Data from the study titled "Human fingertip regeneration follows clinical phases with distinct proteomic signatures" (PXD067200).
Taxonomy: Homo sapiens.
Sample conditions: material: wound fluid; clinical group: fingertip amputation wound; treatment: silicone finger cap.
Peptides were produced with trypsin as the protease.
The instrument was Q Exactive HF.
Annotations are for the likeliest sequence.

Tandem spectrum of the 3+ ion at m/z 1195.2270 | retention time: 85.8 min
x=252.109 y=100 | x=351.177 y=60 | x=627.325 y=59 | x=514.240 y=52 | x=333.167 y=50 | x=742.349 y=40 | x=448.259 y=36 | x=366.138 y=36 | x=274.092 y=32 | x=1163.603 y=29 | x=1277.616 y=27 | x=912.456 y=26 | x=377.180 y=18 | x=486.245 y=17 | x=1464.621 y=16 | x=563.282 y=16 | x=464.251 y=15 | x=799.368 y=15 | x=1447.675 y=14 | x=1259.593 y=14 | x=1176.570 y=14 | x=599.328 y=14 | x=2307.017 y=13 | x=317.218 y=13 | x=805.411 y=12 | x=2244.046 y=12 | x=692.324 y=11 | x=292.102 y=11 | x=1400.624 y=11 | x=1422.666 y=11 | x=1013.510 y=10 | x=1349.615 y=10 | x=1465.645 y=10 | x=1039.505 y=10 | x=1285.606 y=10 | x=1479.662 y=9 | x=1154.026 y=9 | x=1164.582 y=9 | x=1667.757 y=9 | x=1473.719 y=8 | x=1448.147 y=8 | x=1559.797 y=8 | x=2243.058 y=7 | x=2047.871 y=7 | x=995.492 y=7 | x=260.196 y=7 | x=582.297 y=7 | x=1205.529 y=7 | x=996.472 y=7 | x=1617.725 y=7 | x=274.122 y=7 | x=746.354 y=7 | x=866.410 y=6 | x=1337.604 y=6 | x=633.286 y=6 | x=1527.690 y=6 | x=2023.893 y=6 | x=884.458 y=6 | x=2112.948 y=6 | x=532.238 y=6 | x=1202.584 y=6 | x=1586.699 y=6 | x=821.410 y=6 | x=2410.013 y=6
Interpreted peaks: 252.109 = b2 | 260.196 = y2 | 317.218 = y3 | 333.167 = b3-H2O | 351.177 = b3 | 377.180 = internal-NVY | 448.259 = y4 | 486.245 = a4 | 514.240 = b4 | 563.282 = y5 | 599.328 = a5 | 627.325 = b5 | 692.324 = y6 | 742.349 = b6 | 799.368 = b7 | 805.411 = y7 | 866.410 = b16-NH3++ | 884.458 = a8 | 912.456 = b8 | 995.492 = b9-H2O | 996.472 = b18++ | 1013.510 = b9 | 1039.505 = y9 | 1154.026 = y20++ | 1176.570 = b10 | 1202.584 = y10 | 1259.593 = b11-H2O | 1277.616 = b11 | 1285.606 = y11-CH4SO | 1349.615 = y11 | 1464.621 = y12 | 1473.719 = b13 | 2023.893 = y17 | 2243.058 = y20-CH4SO | 2244.046 = y20-CH4SO isotope | 2307.017 = y20
Likeliest peptide: HNVYIN[+0.9840]GITYTPVSSTNEKDM[+15.9949]YSFLEDMGLK
Assignment confidence: confident
PTMs: deamidation on N6 and oxidation on M21 | Chemical formula: C158H239N37O54S2 | Theoretical neutral mass: 3582.6535 Da | Error: +1.6 ppm | Matched intensity: 71% | Bond coverage: 23 of 30 | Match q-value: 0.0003 | Taxon: Homo sapiens | Residues the ladder does not order: H1-N2, P12-V13, S15-E18, S23-F24, L30-K31